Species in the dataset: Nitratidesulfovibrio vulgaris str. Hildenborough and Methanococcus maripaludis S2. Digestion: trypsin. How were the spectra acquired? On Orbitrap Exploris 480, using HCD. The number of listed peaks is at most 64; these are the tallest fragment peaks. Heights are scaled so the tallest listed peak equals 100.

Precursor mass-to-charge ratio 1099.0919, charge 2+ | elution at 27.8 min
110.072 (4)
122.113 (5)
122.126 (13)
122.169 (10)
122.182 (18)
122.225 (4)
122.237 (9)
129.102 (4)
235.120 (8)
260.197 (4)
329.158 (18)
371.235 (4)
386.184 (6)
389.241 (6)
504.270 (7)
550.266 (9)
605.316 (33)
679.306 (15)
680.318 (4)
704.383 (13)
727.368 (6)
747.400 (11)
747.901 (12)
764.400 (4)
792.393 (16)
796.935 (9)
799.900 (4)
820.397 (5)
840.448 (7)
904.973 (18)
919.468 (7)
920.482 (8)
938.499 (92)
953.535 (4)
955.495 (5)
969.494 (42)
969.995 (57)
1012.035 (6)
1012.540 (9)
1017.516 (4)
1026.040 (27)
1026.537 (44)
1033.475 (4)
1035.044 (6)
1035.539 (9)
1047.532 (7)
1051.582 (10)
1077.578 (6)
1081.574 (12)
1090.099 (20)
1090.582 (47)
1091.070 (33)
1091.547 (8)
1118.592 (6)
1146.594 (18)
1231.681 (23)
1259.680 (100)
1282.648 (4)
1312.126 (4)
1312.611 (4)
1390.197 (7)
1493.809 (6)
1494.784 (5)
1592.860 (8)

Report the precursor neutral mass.
2196.169 Da, from (m/z − 1.00728) × 2.

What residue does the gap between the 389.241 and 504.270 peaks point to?
Taking the difference yields 115.029, in agreement with aspartate (D), residue mass 115.027.

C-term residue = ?
It is lysine (K).

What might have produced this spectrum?
RGDYLGGTVQVIPHVTDEIK 0.99

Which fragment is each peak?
{"y_2": 260.197, "y_3": 389.241, "y_4": 504.270, "y_6": 704.383, "y_8": 938.499, "y_9": 1051.582, "b_3": 329.158, "b_8": 820.397, "b_9": 919.468, "b_10": 1047.532, "b_11": 1146.594, "b_12": 1259.680, "b_14++": 747.400, "b_15": 1592.860, "b_15++": 796.935, "b_17++": 904.973, "b_18++": 969.494, "b_19++": 1026.040, "y_1-H2O": 129.102, "y_3-H2O": 371.235, "y_8-H2O": 920.482, "y_19-H2O++": 1012.035, "b_19-NH3++": 1017.516, "a_12": 1231.681, "precursor-NH3++": 1090.582, "internal-PH": 235.120, "internal-PHVTD": 550.266, "internal-PHVTDE": 679.306, "imm H": 110.072, "b_14++ isotope": 747.901, "b_18++ isotope": 969.995, "y_19-H2O++ isotope": 1012.540, "b_19++ isotope": 1026.537}